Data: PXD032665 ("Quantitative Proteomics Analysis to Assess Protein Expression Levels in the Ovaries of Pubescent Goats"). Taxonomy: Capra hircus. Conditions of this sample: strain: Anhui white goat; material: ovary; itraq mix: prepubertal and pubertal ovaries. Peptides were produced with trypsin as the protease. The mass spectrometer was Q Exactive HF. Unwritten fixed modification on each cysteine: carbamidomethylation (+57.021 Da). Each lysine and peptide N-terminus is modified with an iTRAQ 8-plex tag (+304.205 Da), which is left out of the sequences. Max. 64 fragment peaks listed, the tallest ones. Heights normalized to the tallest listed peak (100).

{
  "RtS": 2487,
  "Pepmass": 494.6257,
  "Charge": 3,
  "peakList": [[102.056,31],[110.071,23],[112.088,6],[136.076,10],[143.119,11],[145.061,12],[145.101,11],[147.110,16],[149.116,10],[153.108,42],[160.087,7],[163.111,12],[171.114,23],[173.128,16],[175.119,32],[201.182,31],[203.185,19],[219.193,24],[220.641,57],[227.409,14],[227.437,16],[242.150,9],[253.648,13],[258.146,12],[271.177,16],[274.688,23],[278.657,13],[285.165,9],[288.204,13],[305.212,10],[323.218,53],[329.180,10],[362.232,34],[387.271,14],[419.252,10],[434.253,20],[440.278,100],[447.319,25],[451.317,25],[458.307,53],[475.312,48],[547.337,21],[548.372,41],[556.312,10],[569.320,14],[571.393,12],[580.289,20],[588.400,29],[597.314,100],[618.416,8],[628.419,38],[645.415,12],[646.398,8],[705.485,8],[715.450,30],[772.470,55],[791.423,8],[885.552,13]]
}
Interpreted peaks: 102.056 immonium E | 112.088 immonium R-NH3 | 136.076 immonium Y | 175.119 y(1) | 242.150 int. GLA | 258.146 int. LGS | 271.177 y(2)-NH3 | 288.204 y(2) | 305.212 whole tag | 329.180 int. SGLA | 387.271 y(3) | 440.278 a(1) | 458.307 y(4) | 569.320 a(2) | 571.393 y(5) | 597.314 b(2) | 628.419 y(6) | 715.450 y(7) | 772.470 y(8) | 885.552 y(9)
Top hit: YELGSGLAVLR
Match confidence: 0.99
Modifications: only the fixed ones
Cleavages seen: 9 of 10
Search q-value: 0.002
Measured neutral mass: 1480.855 Da
Residues the ladder does not order: Y1-E2